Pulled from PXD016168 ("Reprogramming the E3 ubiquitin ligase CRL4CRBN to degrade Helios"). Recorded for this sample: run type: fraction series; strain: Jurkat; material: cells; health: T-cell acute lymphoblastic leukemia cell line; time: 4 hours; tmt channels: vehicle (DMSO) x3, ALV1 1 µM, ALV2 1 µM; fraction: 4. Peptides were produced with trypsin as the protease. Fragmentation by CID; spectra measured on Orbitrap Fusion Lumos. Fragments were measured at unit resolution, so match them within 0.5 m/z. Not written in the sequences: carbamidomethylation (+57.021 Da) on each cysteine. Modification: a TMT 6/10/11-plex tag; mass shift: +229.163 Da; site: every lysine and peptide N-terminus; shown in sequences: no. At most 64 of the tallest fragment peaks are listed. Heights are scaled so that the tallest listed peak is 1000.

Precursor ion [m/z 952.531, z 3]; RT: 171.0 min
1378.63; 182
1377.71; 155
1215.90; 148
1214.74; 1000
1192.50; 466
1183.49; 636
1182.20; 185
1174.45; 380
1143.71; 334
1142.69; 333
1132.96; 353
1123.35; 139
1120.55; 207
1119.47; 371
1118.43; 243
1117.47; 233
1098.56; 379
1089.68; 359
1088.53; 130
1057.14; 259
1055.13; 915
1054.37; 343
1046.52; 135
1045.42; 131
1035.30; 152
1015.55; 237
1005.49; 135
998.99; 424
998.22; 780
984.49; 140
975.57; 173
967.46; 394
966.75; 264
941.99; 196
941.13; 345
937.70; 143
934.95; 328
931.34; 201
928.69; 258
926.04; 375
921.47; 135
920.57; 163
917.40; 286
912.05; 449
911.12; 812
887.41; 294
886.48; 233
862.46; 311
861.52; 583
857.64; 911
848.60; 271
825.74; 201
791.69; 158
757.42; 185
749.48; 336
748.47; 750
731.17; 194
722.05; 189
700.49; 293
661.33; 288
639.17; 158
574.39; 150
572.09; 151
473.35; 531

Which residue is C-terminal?
Lysine, symbol K.

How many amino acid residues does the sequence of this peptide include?
The peptide has 22 residues.

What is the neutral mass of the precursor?
2854.571 Da. Working: subtract the proton mass 1.00728 from the m/z, then multiply by 3.

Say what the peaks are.
y2 +PK	473.35
y3 +T	574.39
y4 +S	661.33
y5 +S	748.47
y6 +I	861.52
y9 +PAI	1142.69
y9 2+	572.09
y20 2+	1183.49
b5	887.41
b7 +SN	1088.53
b10 2+ +PVD	700.49
b13 2+ +LSN	857.64
b16 2+ +PAI	998.22
b18 2+ +IS	1098.56
b20 2+ +ST	1192.50
b13-H2O 2+	848.60
y5 13C	749.48
y6 13C	862.46

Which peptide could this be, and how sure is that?
FLHM[Oxidation]LSNPVDLSNPAIISSTPK, probability 0.99

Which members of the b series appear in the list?
b5, b7, b10, b13, b16, b18 and b20.

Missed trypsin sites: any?
Zero.

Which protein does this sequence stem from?
Ral GTPase-activating protein subunit beta (RALGAPB, Q86X10), residues 286 to 307.